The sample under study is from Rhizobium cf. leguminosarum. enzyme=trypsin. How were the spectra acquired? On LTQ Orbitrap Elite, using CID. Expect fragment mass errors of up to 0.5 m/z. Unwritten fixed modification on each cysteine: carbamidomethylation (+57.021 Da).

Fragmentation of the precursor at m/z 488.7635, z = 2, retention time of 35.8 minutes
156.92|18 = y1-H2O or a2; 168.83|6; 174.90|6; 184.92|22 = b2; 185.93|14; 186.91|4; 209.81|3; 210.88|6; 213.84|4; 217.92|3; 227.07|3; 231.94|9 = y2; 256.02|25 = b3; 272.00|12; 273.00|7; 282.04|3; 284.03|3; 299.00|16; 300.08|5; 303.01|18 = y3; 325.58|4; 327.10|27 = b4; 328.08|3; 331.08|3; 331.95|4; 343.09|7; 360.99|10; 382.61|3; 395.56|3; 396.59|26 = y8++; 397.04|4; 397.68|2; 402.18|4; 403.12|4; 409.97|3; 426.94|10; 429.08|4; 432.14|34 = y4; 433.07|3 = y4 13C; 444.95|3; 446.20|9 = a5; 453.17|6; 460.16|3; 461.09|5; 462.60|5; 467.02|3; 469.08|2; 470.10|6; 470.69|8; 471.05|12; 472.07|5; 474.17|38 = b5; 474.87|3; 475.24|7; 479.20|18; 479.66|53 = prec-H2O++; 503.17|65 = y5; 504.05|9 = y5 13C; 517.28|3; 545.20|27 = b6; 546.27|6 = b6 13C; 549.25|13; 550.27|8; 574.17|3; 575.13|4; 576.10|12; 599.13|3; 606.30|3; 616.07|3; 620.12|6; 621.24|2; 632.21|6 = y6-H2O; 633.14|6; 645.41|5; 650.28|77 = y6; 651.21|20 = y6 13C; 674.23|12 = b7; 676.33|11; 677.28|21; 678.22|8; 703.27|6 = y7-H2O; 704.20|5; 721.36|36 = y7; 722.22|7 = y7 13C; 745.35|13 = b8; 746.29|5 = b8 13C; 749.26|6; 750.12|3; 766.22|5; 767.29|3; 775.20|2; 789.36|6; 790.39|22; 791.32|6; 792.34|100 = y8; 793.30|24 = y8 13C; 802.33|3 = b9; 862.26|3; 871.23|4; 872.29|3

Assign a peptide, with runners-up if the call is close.
AIAAFAEAGR
Est. probability: 99%
Next best: none found

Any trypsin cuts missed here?
No missed cleavages.

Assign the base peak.
The peak at m/z 792.34 is assigned to y8, which represents the last 8 residues (AAFAEAGR), charge 1+.